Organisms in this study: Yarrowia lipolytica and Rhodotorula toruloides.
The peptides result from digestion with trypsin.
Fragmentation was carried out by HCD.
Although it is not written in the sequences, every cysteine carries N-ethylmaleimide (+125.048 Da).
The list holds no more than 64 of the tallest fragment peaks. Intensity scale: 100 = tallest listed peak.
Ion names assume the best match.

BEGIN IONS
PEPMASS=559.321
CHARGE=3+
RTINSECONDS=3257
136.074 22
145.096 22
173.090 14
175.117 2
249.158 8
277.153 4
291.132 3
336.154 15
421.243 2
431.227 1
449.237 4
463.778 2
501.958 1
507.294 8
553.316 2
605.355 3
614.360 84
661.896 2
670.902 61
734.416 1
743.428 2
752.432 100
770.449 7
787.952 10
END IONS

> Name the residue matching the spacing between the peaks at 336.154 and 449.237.
Measured gap 113.083 versus residue mass 113.084: a match to leucine or isoleucine (L/I).

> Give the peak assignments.
175.117 [y1]; 770.449 [y7]; 463.778 [y8^2]; 507.294 [y9^2]; 614.360 [y11^2]; 670.902 [y12^2]; 752.432 [y13^2]; 501.958 [y13^3]; 787.952 [y14^2]; 173.090 [b2]; 336.154 [b3]; 449.237 [b4]; 605.355 [y11-H2O^2]; 661.896 [y12-H2O^2]; 743.428 [y13-H2O^2]; 431.227 [b4-H2O]; 145.096 [a2]; 421.243 [a4]; 553.316 [p-H2O^3]; 249.158 [YL-CO internal]; 277.153 [YL internal]; 136.074 [Y immonium]

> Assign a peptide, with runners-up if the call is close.
TAYLLTSRPTAVNLR (very high)